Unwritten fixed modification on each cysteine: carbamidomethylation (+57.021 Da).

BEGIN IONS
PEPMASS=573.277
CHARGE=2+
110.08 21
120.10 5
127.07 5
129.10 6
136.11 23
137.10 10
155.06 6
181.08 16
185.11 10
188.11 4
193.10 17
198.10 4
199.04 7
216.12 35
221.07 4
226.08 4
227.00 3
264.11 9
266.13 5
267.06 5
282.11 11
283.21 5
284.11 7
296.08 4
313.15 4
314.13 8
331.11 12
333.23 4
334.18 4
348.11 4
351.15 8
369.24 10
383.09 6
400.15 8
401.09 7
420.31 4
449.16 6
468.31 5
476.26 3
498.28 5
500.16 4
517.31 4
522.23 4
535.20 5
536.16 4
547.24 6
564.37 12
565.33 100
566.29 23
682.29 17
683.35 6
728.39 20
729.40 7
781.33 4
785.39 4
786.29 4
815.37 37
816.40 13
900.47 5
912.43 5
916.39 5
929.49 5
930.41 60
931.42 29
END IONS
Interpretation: SQDSYPVSPR[Label:13C(6)15N(4)] (99%)
Mods: a heavy SILAC label on R10
Explained intensity: 67%
Source protein: Ran-binding protein 9 (RANBP9, Q96S59)
Protein's organism: Homo sapiens
Precursor neutral mass: 1144.539 Da
Order not shown by the fragments: S1-Q2
Labelled peaks: 136.11: Y immonium, 185.11: y1+, 188.11: a2+, 198.10: b2-H2O+, 199.04: b2-NH3+, 216.12: b2+, 264.11: y2-H2O+, 282.11: y2+, 313.15: b3-H2O+, 314.13: b3-NH3+, 331.11: b3+, 351.15: y3-H2O+, 369.24: y3+, 400.15: b4-H2O+, 468.31: y4+, 547.24: y5-H2O+, 564.37: parent-H2O++, 565.33: y5+, 566.29: y5+ M+1, 728.39: y6+, 729.40: y6+ M+1, 815.37: y7+, 816.40: y7+ M+1, 912.43: y8-H2O+, 930.41: y8+, 931.42: y8+ M+1

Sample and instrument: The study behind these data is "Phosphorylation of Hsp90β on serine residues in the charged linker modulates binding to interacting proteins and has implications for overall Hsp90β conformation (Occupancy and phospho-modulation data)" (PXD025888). This sample is of Homo sapiens origin. Measurements were performed with Orbitrap Fusion as the instrument. MS2 resolution: low (0.5 m/z tolerance).